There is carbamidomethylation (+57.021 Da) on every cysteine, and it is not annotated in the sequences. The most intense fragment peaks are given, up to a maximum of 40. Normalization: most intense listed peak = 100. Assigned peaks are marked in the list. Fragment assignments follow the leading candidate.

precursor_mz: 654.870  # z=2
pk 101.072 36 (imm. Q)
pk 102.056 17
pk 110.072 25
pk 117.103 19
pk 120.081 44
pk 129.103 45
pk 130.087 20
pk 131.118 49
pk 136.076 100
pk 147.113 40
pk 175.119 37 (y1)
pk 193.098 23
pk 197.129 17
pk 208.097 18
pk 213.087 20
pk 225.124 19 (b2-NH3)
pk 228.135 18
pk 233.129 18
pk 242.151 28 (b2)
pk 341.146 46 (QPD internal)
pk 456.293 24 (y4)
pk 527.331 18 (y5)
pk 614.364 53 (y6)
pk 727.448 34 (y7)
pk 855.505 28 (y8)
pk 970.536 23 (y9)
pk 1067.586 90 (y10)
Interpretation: LQPDQLSAPALR
Match confidence: 99%
Modifications: none | Chemical formula: C57H97N17O18 | Calculated mass: 1307.7197 Da | Intensity explained: 48% | Backbone bonds with an ion: 8 of 11 | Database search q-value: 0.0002 | Protein match: Aminopeptidase (LVRN, F6X9V1) | Residues: 116-127 | Protein's organism: Equus caballus

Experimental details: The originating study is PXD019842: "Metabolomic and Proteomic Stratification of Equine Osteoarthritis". The analysed material came from Equus caballus. Recorded for this sample: material: synovial fluid; extract: ProteoMiner depleted. Peptides were produced with trypsin as the protease. Run on Q Exactive.